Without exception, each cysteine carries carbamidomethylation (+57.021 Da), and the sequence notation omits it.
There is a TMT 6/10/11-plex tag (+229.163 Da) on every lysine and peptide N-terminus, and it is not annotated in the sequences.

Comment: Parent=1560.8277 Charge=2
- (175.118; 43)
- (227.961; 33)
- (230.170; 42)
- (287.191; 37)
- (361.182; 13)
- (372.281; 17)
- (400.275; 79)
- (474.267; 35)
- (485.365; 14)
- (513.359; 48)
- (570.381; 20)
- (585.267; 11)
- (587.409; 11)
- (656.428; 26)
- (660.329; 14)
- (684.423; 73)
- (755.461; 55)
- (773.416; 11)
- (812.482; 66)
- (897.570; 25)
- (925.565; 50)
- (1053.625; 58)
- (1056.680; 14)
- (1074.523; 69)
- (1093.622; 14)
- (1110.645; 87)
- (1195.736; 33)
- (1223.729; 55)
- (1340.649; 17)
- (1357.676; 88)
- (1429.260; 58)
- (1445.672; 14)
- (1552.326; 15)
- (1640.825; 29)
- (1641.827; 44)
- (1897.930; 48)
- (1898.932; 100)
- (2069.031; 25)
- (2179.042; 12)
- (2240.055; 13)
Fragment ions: 175.12 -> y1 +R | 361.18 -> y3 +GE | 474.27 -> y4 +I | 660.33 -> y6 +GE | 773.42 -> y7 +I | 1074.52 -> y10 +P[Oxidation]GM | 1357.68 -> y13 +P[Oxidation]GL | 1640.83 -> y16 +P[Oxidation]GI | 1897.93 -> y19 +P[Oxidation]GS | 287.19 -> b1 +G | 400.28 -> b2 +L | 513.36 -> b3 +L | 570.38 -> b4 +G | 684.42 -> b5 +N | 755.46 -> b6 +A | 812.48 -> b7 +G | 925.57 -> b8 +L | 1053.63 -> b9 +Q | 1110.65 -> b10 +G | 1223.73 -> b11 +L | 1340.65 -> y13-NH3 | 1093.62 -> b10-NH3 | 372.28 -> a2 | 485.37 -> a3 | 656.43 -> a5 | 897.57 -> a8 | 1195.74 -> a11 | 1552.33 -> precursor-NH3++ | 585.27 -> P[Oxidation]GLP[Oxidation]GM internal | 230.17 -> intact tag | 1641.83 -> y16 iso1 | 1898.93 -> y19 iso1
Sequence: GLLGNAGLQGLP[Oxidation]GSP[Oxidation]GIP[Oxidation]GLP[Oxidation]GMIGEIGER
Confidence: weak
Competing matches: GLLGNAGLQGLP[Oxidation]GSP[Oxidation]GIP[Oxidation]GLPGM[Oxidation]IGEIGER, very weak
Too few site-determining ions to place the modification firmly.
Precursor neutral mass: 3119.641 Da

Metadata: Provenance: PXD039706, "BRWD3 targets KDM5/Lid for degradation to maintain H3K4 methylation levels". Organism: Drosophila melanogaster. Experimental condition: material: embryos; time: 18-24 h after egg laying; extract: anti-HA immunoprecipitation; mixed conditions: BRWD3-HA IP and Oregon-R control IP, 3 replicates each. enzyme=trypsin. Precursors were fragmented using HCD; instrument: Orbitrap Fusion.